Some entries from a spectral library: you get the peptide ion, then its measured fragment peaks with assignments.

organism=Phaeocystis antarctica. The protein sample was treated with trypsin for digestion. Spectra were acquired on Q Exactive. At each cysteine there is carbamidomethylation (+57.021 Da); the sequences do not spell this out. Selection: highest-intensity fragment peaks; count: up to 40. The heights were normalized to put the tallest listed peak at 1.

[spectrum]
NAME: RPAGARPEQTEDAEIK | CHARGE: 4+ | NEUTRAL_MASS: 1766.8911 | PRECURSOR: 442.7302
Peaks
[129.1022 0.76] y1-H2O
[130.0502 0.08]
[130.0865 0.59] y1-NH3
[136.0757 0.41]
[147.1127 0.59] y1
[157.1086 0.11]
[159.0764 0.11] internal-DA-CO
[167.0928 0.08]
[175.1189 0.33]
[187.0712 0.24] internal-DA
[195.0882 0.09]
[239.1136 0.26]
[249.1599 0.35]
[254.1613 0.26] b2
[260.1966 0.46] y2
[304.6789 0.27]
[316.1140 0.37] internal-EDA
[371.2282 0.25] y3-H2O
[383.2030 0.07] internal-RPE
[404.2332 0.30]
[406.2047 0.20]
[418.2305 1.00] b8^2
[426.7439 0.52]
[460.2745 0.23] y4
[462.2498 0.09]
[468.2618 0.28]
[477.2415 0.10]
[482.2619 0.42] b9^2
[502.2689 0.07]
[502.7643 0.08]
[510.2746 0.08]
[510.7725 0.21]
[518.7834 0.22]
[519.2852 0.38]
[523.7758 0.35] b10-H2O^2
[532.7848 0.10] b10^2
[533.2850 0.12] b10^2 13C
[561.3645 0.07]
[575.3028 0.64] y5
[608.3509 0.44]
Confidence: very high

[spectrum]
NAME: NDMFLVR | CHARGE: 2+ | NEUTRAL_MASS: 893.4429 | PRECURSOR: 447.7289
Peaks
[70.0657 0.46]
[72.0813 0.46] imm(V)
[74.0606 0.04]
[84.0451 0.06]
[84.0812 0.23]
[86.0916 0.04]
[86.0968 1.00] imm(L/I)
[87.0556 0.13] a1
[88.0396 0.20] imm(D)
[91.0577 0.18]
[102.0553 0.04]
[104.0529 0.16] imm(M)
[110.0713 0.14]
[115.0869 0.04]
[120.0807 0.55] imm(F)
[129.1021 0.18]
[130.0860 0.03]
[136.0755 0.65]
[147.1120 0.10]
[159.0911 0.04]
[167.0548 0.12]
[173.1281 0.04]
[175.1186 0.23] y1
[185.1647 0.03]
[201.1223 0.05]
[202.0822 0.11] a2
[207.1122 0.05]
[230.0760 0.13] b2
[249.1590 0.16]
[257.1605 0.03] y2-NH3
[261.1588 0.04] internal-FL
[288.2020 0.04]
[355.7123 0.03]
[359.0281 0.11]
[361.0262 0.19]
[387.2708 0.10] y3
[502.3176 0.03]
[534.3392 0.15] y4
[616.3402 0.08]
[665.3766 0.11] y5
Confidence: high